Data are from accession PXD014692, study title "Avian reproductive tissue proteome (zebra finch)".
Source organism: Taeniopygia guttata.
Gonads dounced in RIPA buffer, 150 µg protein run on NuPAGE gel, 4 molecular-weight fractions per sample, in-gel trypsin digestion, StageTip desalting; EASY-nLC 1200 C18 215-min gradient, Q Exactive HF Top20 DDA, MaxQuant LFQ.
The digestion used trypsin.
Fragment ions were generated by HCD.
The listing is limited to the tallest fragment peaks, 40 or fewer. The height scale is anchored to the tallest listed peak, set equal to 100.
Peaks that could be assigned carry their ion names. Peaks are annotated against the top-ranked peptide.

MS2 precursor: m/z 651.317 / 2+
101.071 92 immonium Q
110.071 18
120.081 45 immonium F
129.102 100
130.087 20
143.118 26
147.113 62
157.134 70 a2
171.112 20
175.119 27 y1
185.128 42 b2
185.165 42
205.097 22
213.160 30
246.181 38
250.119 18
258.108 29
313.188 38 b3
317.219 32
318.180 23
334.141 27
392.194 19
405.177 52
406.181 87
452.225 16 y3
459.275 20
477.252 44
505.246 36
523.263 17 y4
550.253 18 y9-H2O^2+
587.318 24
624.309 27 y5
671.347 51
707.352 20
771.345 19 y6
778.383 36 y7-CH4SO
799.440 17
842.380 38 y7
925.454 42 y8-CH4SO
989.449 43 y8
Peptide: ALQFAM(ox)TAYNR
Match confidence: very high, 99%
Next best: none
Matched intensity: 39% | Bonds covered: 8 of 10 | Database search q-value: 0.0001 | Observed mass: 1300.619 Da | Residues whose order the peaks leave open: A1-L2, Y9-N10